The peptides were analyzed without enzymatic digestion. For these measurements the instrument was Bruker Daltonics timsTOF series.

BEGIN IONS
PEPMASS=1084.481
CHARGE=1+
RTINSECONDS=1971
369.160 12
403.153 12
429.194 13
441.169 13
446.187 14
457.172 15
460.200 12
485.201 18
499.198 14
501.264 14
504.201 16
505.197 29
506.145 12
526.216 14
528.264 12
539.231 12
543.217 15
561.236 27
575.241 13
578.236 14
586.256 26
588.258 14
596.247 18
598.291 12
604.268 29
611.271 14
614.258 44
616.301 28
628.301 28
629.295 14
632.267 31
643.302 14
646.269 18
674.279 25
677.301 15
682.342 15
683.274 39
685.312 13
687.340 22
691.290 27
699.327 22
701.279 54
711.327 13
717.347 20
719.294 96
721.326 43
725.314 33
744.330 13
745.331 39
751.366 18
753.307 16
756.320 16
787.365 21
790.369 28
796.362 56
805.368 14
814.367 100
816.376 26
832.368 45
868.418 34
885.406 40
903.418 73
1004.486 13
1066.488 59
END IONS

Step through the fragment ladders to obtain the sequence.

A precursor at m/z 1084.481 with charge 1+ means a neutral mass of 1083.474 Da.

b ions read from the N-terminal end; the starting point is a proton (1.007):
b(n) 403.153: +402.146 = an unresolved gap
b(n) 504.201: +101.048 = T
b(n) 561.236: +57.035 = G
b(n) 632.267: +71.031 = A
b(n) 719.294: +87.027 = S
b(n) 832.368: +113.074 = L/I
b(n) 903.418: +71.050 = A
Interval from the last b ion to the full peptide (MH+ less H2O): 163.05 = Y

These singly charged ions give only part of the sequence: (402.146 Da)TGASLAY. L stands for leucine or isoleucine, which have the same mass.

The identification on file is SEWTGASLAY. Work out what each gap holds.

SEW accounts for the 402.146 gap (calc. 402.154).
The peptide's calculated mass is 1083.487 Da.

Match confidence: 99%
Annotated peaks: b8-H2O = 814.367, b7 = 719.294, b9 = 903.418, parent-H2O = 1066.488, b7-H2O = 701.279, b8 = 832.368, b6-H2O = 614.258, b9-H2O = 885.406, y8 = 868.418, b6 = 632.267, a6 = 604.268, b5 = 561.236, b4 = 504.201, b5-H2O = 543.217, y7 = 682.342, b3 = 403.153